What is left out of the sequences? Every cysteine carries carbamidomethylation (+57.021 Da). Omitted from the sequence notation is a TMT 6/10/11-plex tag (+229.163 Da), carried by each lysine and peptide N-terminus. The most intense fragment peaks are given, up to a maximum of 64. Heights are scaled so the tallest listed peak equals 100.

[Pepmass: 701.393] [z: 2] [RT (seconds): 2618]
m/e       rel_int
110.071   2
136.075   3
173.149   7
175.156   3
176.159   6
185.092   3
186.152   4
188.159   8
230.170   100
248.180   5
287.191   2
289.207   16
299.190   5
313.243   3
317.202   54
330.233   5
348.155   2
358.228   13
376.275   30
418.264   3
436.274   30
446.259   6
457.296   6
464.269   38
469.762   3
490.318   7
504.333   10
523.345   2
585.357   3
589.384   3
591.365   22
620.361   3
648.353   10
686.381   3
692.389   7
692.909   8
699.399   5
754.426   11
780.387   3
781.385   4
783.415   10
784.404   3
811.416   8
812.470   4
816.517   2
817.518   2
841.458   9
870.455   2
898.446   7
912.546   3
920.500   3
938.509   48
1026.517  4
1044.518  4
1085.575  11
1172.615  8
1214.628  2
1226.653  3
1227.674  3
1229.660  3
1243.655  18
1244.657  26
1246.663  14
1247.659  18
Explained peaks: 230.170 [intact tag] | 317.202 [b1] | 938.509 [y6] | 464.269 [b2] | 376.275 [y1] | 436.274 [a2] | 591.365 [y3] | 289.207 [a1] | 754.426 [y4] | 1085.575 [y7] | 504.333 [y2] | 648.353 [b4] | 841.458 [y5] | 811.416 [b5] | 692.389 [precursor-H2O++] | 898.446 [b6] | 446.259 [b2-H2O] | 185.092 [PS internal] | 620.361 [a4] | 136.075 [imm(Y)] | 469.762 [y6++] | 920.500 [y6-H2O] | 870.455 [a6] | 348.155 [PSY internal]
Best candidate: SFPSYSQK (prob. 99%)
Modifications: only the fixed ones | Calculated monoisotopic mass: 1400.7706 Da | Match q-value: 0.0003 | Neutral mass: 1400.771 Da | Specificity: one end was not made by the enzyme | Order not fixed by the main ion series: none

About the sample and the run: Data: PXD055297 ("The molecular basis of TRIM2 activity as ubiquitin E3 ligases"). The study covers Homo sapiens and Mus musculus. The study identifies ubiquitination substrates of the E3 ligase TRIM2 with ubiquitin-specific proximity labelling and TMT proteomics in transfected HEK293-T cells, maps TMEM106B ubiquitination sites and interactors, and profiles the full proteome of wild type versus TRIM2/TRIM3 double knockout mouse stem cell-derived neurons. Experimental condition: method: TMT isobaric labelling, high pH reversed-phase fractionation, nanoLC-MS/MS DDA; fraction: fraction 3. Digestion: trypsin. Fragmentation was done with HCD.